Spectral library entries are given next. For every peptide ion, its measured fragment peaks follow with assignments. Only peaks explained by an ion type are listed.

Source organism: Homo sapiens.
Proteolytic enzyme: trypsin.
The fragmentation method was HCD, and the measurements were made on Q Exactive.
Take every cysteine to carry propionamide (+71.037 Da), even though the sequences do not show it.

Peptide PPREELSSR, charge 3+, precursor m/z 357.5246
487.26 ... 100 [y8++]
175.12 ... 7 [y1]
478.74 ... 6 [y8-NH3++]
349.18 ... 5 [y3]
478.25 ... 5 [y8-H2O++]
720.35 ... 5 [y6]
462.27 ... 3 [y4]
512.25 ... 3 [internal-PREE]
305.15 ... 3 [b5++]
438.73 ... 2 [y7++]
158.09 ... 1 [y1-NH3]
254.16 ... 1 [internal-PR]
Reliability: firm